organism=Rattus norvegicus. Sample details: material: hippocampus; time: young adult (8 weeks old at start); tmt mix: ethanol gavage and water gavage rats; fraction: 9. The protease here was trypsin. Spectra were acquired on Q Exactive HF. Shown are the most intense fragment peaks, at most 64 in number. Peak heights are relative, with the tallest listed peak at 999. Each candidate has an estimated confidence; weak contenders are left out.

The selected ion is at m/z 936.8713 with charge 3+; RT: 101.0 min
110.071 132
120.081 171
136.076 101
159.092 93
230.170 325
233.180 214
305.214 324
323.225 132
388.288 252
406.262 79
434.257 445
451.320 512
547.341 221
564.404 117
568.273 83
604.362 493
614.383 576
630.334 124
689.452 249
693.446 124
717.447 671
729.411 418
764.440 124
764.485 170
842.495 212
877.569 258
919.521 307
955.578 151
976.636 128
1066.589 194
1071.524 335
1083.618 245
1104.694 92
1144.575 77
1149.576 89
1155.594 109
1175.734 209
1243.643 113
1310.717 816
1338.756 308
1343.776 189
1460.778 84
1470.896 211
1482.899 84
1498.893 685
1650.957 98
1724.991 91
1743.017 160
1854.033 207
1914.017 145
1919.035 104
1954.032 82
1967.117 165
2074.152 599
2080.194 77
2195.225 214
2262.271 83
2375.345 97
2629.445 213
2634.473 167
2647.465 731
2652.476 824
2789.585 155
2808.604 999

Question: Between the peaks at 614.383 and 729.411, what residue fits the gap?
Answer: That is a gap of 115.028, so it matches aspartate (D) (residue mass 115.027).

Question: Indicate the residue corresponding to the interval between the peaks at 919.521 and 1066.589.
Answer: The two peaks differ by 147.068; this matches phenylalanine (F), residue mass 147.068.

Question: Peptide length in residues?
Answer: Length: 15 residues.

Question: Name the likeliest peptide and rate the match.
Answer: (+304.21)-EIGLW(+15.99)FK(+304.21)PEELIDYK(+304.21) (fairly high, 90%)

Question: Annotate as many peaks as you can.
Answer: 120.081 = F immonium, 136.076 = Y immonium, 159.092 = W immonium, 305.214 = tag ion, 406.262 = a1, 434.257 = b1, 451.320 = y1, 547.341 = b2, 604.362 = b3, 614.383 = y2, 689.452 = a4, 717.447 = b4, 729.411 = y3, 842.495 = y4, 919.521 = b5, 955.578 = y5, 1066.589 = b6, 1310.717 = y8, 1470.896 = a7, 1498.893 = b7, 1724.991 = b9, 1743.017 = y9, 1854.033 = b10, 1967.117 = b11, 2074.152 = y11-H2O, 2080.194 = b12, 2195.225 = b13, 2262.271 = y13, 2375.345 = y14, 2808.604 = p

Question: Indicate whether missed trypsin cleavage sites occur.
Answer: The peptide contains none.

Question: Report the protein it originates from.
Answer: Nucleoside diphosphate kinase B (Nme2, P19804), residues 129 to 143; the same sequence is also encoded elsewhere (other genes: 1).

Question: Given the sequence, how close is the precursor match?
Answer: The computed m/z is 936.8716; the error is therefore -0.4 ppm.

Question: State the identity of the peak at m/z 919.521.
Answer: m/z 919.521 is b5: the first 5 residues (EIGLW), charge 1+.